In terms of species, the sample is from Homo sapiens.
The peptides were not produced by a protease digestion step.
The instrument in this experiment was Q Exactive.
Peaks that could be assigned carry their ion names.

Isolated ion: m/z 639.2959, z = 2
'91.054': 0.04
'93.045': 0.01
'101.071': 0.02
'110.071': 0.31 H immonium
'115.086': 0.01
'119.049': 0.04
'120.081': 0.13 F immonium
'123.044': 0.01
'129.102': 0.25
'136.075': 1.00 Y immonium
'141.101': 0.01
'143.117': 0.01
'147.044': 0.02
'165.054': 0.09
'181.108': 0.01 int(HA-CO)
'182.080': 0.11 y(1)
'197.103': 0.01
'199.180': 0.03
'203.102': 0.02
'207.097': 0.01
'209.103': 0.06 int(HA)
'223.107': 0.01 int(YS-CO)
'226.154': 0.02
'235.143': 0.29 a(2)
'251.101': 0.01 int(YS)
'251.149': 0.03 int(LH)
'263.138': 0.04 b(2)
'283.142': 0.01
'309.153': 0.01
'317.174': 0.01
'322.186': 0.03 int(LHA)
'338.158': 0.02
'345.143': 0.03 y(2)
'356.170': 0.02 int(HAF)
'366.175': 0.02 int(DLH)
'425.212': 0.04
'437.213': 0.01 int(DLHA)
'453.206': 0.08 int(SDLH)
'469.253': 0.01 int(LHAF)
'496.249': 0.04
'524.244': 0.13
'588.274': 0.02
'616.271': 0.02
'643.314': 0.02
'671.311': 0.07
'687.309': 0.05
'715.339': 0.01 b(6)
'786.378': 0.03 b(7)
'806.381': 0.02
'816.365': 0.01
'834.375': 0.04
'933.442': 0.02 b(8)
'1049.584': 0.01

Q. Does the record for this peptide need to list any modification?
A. None.

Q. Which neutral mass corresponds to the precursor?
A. (m/z − 1.00728) × 2 = 1276.577 Da.

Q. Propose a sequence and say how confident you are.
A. VYSDLHAFYY, confident

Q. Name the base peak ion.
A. m/z 136.075 is Y immonium: the immonium ion of tyrosine.

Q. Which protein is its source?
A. Glycoprotein endo-alpha-1,2-mannosidase-like protein (MANEAL, Q5VSG8), residues 101 to 110.

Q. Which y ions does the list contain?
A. y1 and y2.

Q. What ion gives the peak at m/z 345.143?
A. That peak, m/z 345.143, is y(2): the last 2 residues (YY), charge 1+.